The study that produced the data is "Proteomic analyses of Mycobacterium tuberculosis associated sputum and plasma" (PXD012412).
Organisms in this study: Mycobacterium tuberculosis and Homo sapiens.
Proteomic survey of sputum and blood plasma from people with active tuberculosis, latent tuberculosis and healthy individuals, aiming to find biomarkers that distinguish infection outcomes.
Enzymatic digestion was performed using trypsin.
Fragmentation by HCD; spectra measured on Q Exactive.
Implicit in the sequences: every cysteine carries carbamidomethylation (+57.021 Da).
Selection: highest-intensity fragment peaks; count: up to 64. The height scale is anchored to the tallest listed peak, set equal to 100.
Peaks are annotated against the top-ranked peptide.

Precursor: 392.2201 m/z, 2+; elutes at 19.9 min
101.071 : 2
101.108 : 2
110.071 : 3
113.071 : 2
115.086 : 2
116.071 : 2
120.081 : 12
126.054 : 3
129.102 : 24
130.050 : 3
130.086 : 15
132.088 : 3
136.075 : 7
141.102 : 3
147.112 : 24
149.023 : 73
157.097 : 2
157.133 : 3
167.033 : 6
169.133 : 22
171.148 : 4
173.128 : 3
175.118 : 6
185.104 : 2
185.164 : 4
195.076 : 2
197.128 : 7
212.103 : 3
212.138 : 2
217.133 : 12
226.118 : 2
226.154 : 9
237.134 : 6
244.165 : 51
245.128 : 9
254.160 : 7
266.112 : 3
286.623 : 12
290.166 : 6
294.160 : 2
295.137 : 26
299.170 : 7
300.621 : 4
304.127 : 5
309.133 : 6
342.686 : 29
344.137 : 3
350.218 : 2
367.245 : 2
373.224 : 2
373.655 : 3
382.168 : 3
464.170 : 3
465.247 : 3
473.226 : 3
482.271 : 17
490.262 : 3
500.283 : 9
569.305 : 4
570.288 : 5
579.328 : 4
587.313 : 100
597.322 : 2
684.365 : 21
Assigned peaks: {"y4": 490.262, "y5 +P": 587.313, "y5++": 294.160, "y6 +P": 684.365, "y6++": 342.686, "b2 +VP": 197.128, "y5-H2O": 569.305, "y5-NH3": 570.288, "b4-NH3++": 217.133, "a2": 169.133, "internal PRI": 367.245, "internal PRID": 482.271}
Match: VPPRIDS, 80%; anything else, 20%
Precursor neutral mass: 782.426 Da